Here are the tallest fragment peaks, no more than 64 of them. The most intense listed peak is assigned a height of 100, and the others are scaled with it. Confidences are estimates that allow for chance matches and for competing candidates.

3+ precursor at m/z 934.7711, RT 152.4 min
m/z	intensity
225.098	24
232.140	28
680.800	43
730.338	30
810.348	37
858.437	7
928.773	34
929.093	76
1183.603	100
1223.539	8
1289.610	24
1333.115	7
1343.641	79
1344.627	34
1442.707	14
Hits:
#1 HSDSGAAHFIAEHVC(cam)PEVAVINGGDGR (90%)
Modified residues: carbamidomethylation on C15; Molecular formula: C118H180N38O40S; Monoisotopic mass: 2801.2940 Da; Mass error: -0.9 ppm; Explained intensity: 94%; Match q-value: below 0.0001; Protein match: Aspartate carbamoyltransferase catalytic subunit (pyrB, Q88D30); Residues: 122-148; Observed mass: 2801.291 Da; Residues the ladder does not order: D3-E12, P16-V18, A19-D25, G26-R27
Fragment ions: 225.098 [b2] | 232.140 [y2] | 680.800 [b13++] | 730.338 [b14++] | 810.348 [b15++] | 858.437 [y9] | 928.773 [prec-H2O+++] | 929.093 [prec-NH3+++] | 1183.603 [y12] | 1223.539 [b12] | 1289.610 [y25++] | 1333.115 [y26++] | 1343.641 [y13] | 1442.707 [y14]

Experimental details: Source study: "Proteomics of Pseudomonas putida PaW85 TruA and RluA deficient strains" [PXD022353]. Sample origin: Pseudomonas putida KT2440. The proteins were cleaved with trypsin. The peptides were measured on LTQ Orbitrap XL.